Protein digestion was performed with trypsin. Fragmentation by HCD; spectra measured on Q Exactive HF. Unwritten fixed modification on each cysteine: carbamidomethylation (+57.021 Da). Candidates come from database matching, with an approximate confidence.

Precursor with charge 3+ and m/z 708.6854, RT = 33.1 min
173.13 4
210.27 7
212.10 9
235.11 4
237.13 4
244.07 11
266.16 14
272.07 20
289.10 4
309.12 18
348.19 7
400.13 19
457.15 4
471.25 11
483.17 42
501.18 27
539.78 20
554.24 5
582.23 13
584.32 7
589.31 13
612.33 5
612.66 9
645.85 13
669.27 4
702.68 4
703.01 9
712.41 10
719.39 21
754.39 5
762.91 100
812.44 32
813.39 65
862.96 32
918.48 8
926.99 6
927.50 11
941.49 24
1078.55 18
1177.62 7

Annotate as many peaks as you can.
  813.39 y7
  941.49 y8 +K
  471.25 y8^2
  1078.55 y9 +H
  539.78 y9^2
  1177.62 y10 +V
  589.31 y10^2
  645.85 y11^2 +I
  719.39 y12^2 +F
  762.91 y13^2 +S
  812.44 y14^2 +V
  862.96 y15^2 +T
  926.99 y16^2 +Q
  272.07 b2 +[Gln->pyro-Glu]-QC
  400.13 b3 +Q
  501.18 b4 +T
  754.39 y13-NH3^2
  918.48 y16-NH3^2
  483.17 b4-H2O
  582.23 b5-H2O
  669.27 b6-H2O
  244.07 a2
  702.68 prec-H2O^3
  703.01 prec-NH3^3
  212.10 internal-PN
  235.11 internal-SF
  237.13 internal-VH
  266.16 internal-HK
  289.10 internal-CQ
  348.19 internal-SFI
  927.50 y16^2 isotope

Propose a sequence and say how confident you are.
1. [Gln->pyro-Glu]-QCQTVSFIVHKPNQNQGR (0.99)

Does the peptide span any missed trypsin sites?
None.

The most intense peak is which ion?
The ion at m/z 762.91 is y13^2, corresponding to the last 13 residues (SFIVHKPNQNQGR), charge 2+.